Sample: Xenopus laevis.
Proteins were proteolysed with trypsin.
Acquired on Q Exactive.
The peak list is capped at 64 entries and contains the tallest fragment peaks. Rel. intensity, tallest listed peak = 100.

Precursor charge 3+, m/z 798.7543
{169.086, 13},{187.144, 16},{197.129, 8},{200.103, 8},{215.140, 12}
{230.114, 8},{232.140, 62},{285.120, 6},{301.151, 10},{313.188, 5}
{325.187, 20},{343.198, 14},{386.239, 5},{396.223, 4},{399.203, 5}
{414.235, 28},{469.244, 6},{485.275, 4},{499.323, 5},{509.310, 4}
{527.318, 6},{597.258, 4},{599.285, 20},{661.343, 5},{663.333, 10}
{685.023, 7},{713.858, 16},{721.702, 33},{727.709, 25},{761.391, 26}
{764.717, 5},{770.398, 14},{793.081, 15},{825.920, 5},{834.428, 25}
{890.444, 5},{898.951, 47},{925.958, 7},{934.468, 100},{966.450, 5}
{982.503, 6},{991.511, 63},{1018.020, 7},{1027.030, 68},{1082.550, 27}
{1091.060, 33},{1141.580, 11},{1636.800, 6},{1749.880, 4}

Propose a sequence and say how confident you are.
LTQALAEQLTKPARFEYSN(deam)GR
Probability: 99%

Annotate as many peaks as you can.
a2	187.144
b2-H2O	197.129
int. QA	200.103
b2	215.140
int. TQ	230.114
y2	232.140
int. TQA	301.151
int. QAL	313.188
b3-H2O	325.187
b3	343.198
a4	386.239
b4-H2O	396.223
b4	414.235
a5	499.323
b5-H2O	509.310
b5	527.318
y5	597.258
y10++	599.285
y11++	663.333
y12++	713.858
y13-H2O++	761.391
y13++	770.398
parent-NH3+++	793.081
y14-NH3++	825.920
y14++	834.428
y15-NH3++	890.444
y15++	898.951
y16-NH3++	925.958
y16++	934.468
y17-NH3++	982.503
y18-NH3++	1018.020

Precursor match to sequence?
We calculate m/z 798.7519, so the error is +3.0 ppm.